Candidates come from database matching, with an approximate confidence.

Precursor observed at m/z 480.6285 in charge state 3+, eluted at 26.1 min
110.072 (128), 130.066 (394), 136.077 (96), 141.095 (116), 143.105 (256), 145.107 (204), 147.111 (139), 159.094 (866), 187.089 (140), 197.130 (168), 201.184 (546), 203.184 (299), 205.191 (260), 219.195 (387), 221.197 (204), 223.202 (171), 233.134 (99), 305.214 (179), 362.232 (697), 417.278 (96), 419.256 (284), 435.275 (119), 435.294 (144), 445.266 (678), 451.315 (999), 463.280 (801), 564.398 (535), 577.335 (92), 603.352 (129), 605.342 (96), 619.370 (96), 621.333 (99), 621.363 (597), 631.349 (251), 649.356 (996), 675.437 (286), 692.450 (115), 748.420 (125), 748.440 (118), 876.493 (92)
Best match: (itraq8)-GTWVQLK(itraq8)
Chance of being right: 0.99
Runners-up: n/a
Monoisotopic mass: 1438.8758 Da | Precursor error: -8.4 ppm | Bond coverage: 6 of 6 | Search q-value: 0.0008 | Observed mass: 1438.864 Da
Peak identities: immonium W (159.094); b1 (362.232); b2-H2O (445.266); y1 (451.315); b2 (463.280); y2 (564.398); a3 (621.363); b3-H2O (631.349); b3 (649.356); y3-NH3 (675.437); y3 (692.450); b4 (748.420); b5 (876.493)

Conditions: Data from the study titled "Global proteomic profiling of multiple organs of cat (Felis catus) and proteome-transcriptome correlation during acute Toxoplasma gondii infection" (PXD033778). The material is from Felis catus. The sample: time: 7 days post-infection. The digest was prepared with trypsin. Tandem mass spectra were obtained on TripleTOF 5600.